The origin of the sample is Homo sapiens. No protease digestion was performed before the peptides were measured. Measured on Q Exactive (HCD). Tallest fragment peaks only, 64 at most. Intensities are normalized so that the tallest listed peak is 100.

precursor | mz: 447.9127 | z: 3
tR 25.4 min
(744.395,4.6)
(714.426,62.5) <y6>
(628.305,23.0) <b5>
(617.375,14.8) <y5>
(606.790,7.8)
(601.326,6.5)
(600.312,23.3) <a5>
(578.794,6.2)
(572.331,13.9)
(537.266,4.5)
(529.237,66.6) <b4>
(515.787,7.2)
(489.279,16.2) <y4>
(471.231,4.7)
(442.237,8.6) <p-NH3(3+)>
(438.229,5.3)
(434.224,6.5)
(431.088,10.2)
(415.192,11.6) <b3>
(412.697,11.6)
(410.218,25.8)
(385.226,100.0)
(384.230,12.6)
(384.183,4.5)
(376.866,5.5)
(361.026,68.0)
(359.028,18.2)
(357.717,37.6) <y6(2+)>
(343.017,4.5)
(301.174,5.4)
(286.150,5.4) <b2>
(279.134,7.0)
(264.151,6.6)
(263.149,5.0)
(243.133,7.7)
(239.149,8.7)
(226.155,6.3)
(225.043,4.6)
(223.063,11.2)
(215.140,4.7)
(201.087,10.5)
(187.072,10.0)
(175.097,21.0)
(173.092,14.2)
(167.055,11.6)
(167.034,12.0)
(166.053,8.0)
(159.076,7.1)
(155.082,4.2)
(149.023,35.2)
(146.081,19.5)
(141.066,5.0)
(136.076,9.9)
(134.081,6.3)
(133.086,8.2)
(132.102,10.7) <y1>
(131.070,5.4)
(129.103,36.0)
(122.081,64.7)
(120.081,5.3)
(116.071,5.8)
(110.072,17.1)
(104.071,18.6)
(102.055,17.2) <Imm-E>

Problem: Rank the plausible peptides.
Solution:
  REENVPKNRSL | 99%